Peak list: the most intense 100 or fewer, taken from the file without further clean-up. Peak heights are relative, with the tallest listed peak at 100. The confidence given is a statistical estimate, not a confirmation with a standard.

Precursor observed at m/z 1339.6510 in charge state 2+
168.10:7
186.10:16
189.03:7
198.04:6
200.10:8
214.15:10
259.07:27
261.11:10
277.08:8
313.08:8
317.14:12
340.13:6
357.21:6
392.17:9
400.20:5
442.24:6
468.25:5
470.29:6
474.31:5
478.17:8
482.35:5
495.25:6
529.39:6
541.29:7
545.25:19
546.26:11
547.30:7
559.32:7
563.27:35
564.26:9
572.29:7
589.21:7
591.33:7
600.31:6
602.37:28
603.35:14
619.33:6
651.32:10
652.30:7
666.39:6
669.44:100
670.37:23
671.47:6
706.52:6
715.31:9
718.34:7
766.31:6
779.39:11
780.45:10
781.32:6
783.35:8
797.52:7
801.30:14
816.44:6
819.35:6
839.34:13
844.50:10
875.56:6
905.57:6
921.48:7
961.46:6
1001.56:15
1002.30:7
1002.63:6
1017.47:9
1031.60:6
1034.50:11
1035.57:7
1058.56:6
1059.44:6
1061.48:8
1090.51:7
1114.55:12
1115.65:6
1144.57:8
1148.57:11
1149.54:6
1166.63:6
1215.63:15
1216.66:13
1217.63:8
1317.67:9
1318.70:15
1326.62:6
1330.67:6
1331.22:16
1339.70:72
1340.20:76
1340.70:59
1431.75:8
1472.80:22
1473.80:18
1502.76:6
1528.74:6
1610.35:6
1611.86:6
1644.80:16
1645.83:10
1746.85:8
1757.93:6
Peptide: GMQVDYLNIGDPVQFGFQPPDNVK, probability 90%
PTMs: none; Formula: C121H180N30O37S; Theoretical neutral mass: 2677.2846 Da; Error: +1.0 ppm; Explained intensity: 28%; Backbone bonds with an ion: 10 of 23; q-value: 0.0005; Protein match: Aminotransferase (Nmar_0177, A9A1V2); Order taken from the database: G1-M2, V4-N8, G10-D11, P12-Q14, G16-F17, P20-K24
Fragment assignments:
| m/z | ion |
|---|---|
| 572.29 | y5 |
| 669.44 | y6 |
| 797.52 | y7 |
| 1001.56 | y9 |
| 1148.57 | y10 |
| 1472.80 | y13 |
| 1644.80 | y15 |
| 1757.93 | y16 |
| 189.03 | b2 |
| 317.14 | b3 |
| 921.48 | b8 |
| 1034.50 | b9 |
| 651.32 | y6-H2O |
| 1017.47 | b9-NH3 |
| 666.39 | a6 |
| 1502.76 | a14 |
| 779.39 | a7 or y7-H2O |
| 1330.67 | p-H2O++ |
| 670.37 | y6 isotope |
| 1035.57 | b9 isotope |
| 1149.54 | y10 isotope |
| 1473.80 | y13 isotope |
| 1645.83 | y15 isotope |

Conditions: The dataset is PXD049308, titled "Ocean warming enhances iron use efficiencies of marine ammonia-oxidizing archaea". Species sampled: Nitrosopumilus maritimus SCM1. Recorded for this sample: strain: SCM1; material: whole cells; medium: trace metal clean medium with 1 mM ammonia. Digestion of the proteins employed trypsin. MS used: Orbitrap Fusion. MS2 resolution: low (0.5 m/z tolerance).